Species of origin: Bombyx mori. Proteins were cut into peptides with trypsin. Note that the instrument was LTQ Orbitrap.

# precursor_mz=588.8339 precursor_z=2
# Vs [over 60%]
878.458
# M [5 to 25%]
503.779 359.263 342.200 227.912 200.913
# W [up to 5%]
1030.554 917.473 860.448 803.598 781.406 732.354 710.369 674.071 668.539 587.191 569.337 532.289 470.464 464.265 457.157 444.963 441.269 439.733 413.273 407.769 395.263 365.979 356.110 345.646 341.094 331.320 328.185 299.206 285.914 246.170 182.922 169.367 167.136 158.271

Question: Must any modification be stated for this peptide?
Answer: Negative.

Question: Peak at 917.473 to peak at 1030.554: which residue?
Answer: The residue matching the gap of 113.081 is leucine or isoleucine (L/I), residue mass 113.084.

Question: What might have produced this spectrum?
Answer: LGKPASYEAIK
Match confidence: high, 99%
Alternatives: none close

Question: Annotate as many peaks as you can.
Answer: {"710.369": "y6", "781.406": "y7", "878.458": "y8", "439.733": "y8^2", "503.779": "y9^2", "532.289": "y10^2", "299.206": "b3", "917.473": "b9", "1030.554": "b10", "860.448": "y8-H2O"}

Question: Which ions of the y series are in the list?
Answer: y6, y7, y8, y9 and y10.

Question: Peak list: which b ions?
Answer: b3, b9 and b10.

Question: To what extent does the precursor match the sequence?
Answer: By calculation the m/z is 588.8348, which means an error of -1.5 ppm.

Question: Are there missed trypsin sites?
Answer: No.